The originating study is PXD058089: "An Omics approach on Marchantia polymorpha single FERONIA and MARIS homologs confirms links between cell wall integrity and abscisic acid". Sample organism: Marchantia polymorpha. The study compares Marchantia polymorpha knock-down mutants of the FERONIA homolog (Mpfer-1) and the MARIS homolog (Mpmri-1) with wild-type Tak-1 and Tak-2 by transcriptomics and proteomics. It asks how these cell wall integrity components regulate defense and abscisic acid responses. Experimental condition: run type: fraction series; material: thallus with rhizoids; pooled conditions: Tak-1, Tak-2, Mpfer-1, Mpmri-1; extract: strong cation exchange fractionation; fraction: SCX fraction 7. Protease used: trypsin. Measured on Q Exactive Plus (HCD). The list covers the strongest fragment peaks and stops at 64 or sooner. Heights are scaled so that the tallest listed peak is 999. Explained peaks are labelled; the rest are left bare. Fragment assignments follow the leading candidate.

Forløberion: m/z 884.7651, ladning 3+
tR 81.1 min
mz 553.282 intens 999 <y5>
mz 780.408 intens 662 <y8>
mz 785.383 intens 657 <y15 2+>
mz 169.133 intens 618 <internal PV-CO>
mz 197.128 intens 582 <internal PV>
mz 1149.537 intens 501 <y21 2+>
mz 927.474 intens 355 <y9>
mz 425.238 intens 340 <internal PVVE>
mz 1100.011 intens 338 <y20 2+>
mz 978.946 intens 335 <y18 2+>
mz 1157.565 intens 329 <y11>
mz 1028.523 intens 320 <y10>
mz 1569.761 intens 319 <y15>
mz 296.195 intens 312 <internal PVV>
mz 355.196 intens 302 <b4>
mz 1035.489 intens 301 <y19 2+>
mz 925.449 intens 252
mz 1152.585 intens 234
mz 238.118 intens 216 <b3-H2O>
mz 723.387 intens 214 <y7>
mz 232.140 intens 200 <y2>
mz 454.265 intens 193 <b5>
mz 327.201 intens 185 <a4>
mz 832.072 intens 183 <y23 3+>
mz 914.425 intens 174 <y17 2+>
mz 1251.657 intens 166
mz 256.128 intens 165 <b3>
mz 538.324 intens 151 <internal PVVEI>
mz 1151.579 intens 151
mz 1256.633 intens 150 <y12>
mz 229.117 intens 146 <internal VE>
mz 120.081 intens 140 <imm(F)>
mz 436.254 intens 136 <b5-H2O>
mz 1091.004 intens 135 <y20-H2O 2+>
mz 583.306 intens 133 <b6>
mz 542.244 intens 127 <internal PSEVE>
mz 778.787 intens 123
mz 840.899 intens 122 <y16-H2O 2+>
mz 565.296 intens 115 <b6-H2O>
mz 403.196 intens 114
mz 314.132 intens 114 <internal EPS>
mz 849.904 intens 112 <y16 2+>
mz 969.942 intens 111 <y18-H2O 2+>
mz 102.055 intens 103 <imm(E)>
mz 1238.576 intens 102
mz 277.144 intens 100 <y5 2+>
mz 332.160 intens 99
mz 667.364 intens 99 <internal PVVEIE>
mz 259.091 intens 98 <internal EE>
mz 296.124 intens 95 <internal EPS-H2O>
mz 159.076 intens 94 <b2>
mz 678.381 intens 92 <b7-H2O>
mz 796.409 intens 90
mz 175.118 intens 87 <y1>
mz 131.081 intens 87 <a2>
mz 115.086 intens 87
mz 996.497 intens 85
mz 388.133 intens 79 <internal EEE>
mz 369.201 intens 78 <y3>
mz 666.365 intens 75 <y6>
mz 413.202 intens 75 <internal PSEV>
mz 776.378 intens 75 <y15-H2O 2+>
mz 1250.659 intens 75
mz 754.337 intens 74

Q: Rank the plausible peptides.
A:
1. GTPVVEIEEEPSEVETFGGLPSHGR - 0.99